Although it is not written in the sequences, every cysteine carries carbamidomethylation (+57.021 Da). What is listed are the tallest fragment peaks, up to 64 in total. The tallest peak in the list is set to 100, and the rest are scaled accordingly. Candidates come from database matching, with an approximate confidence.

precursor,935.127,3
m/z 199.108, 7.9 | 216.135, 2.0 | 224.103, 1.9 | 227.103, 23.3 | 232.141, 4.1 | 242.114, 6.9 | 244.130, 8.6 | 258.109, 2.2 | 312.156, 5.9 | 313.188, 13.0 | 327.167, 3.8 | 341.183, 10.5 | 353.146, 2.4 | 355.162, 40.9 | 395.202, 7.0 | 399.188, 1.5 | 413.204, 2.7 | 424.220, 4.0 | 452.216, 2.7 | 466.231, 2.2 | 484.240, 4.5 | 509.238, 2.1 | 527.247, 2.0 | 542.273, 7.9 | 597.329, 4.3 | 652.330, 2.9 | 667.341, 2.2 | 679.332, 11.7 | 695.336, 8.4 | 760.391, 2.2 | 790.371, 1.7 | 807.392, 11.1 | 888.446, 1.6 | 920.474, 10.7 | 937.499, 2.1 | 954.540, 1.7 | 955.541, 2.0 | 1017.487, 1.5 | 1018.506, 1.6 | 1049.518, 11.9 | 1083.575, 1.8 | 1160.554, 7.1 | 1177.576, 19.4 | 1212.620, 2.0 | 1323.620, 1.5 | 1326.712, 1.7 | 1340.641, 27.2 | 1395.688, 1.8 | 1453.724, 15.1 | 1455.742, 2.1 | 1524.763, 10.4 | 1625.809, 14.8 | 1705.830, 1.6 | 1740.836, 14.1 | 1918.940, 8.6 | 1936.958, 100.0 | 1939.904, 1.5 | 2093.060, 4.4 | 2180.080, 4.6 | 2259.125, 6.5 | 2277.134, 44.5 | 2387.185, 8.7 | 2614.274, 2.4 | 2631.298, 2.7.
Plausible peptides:
#1 TAPEQPSGVPVDTALYQEIQHFYGR | near certain, 99%
Chemical formula: C126H187N33O40
Calculated mass: 2802.3613 Da
Share of listed intensity explained: 88%
Cleavages seen: 19 of 24
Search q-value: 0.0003
Organism: Streptomyces rimosus
Observed mass: 2802.359 Da
Stretches of unproven order: T1-A2, P3-E4, G8-V9, P10-V11, G24-R25
Labelled peaks: 1936.958 -> y16; 2277.134 -> y20; 355.162 -> internal PEQ; 1340.641 -> y10; 227.103 -> internal PE; 1177.576 -> y9; 1453.724 -> y11; 1625.809 -> y13; 1740.836 -> y14; 1049.518 -> y8; 679.332 -> y5; 807.392 -> y6; 920.474 -> y7; 341.183 -> internal PSGV; 1524.763 -> y12; 2387.185 -> y21-H2O; 1918.940 -> y16-H2O; 244.130 -> internal SGV; 199.108 -> internal PE-CO; 542.273 -> y4; 1160.554 -> b12-H2O; 395.202 -> y3; 242.114 -> internal PSG; 2259.125 -> y20-H2O; 312.156 -> internal PVD; 2180.080 -> y19; 484.240 -> internal PVDTA; 2093.060 -> y18; 597.329 -> internal PVDTAL; 232.141 -> y2; 2631.298 -> y23; 452.216 -> internal PEQP; 413.204 -> internal PVDT; 2614.274 -> y23-NH3; 258.109 -> internal EQ; 509.238 -> b5-H2O; 527.247 -> b5; 224.103 -> internal PSG-H2O; 790.371 -> y6-NH3; 1323.620 -> y10-NH3; 399.188 -> b4

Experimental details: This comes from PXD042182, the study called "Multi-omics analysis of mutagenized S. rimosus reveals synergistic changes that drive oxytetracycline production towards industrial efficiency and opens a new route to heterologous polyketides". The material is from Streptomyces rimosus subsp. rimosus. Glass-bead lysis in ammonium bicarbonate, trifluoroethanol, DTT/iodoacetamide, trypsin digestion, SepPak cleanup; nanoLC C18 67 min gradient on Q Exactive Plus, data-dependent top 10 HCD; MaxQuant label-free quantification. Conditions of this sample: material: cells. Protease for the digest: trypsin. Processing: isotope clusters collapsed and converted to charge 1; other peaks left as measured.